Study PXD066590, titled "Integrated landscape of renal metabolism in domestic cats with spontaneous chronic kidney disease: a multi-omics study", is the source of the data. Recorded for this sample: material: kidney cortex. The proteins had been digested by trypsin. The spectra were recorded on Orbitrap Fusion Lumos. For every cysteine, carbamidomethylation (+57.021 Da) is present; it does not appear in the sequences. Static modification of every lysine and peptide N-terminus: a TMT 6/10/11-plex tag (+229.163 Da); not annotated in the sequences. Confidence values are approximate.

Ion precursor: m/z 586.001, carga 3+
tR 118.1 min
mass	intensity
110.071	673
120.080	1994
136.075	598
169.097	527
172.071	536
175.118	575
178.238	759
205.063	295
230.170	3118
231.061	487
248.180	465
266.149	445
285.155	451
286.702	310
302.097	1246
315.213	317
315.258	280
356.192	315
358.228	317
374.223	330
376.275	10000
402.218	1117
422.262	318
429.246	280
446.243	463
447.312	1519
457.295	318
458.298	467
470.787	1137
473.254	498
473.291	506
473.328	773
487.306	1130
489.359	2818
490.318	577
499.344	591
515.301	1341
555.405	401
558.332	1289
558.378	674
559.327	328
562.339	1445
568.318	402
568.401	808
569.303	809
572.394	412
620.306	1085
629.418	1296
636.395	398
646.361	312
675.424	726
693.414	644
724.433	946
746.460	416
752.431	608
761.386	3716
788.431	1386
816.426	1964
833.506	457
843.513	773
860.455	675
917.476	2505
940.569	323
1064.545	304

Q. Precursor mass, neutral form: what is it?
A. A neutral mass of 1754.981 Da follows from (m/z − 1.00728) × 3.

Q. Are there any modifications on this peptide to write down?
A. Yep: oxidation on M2 and deamidation on N10.

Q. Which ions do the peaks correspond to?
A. {"230.170": "cleaved tag", "266.149": "int. PPA", "376.275": "y(1)", "422.262": "y(6)++", "447.312": "y(2)", "470.787": "y(7)++", "562.339": "y(3)", "620.306": "b(3)", "675.424": "y(4)", "746.460": "y(5)", "752.431": "b(5)-CH4SO", "788.431": "a(5)", "816.426": "b(5)", "843.513": "y(6)", "940.569": "y(7)"}

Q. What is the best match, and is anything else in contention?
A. WM[Oxidation]GPVPPAIN[Deamidated]AK
Probability correct: 99%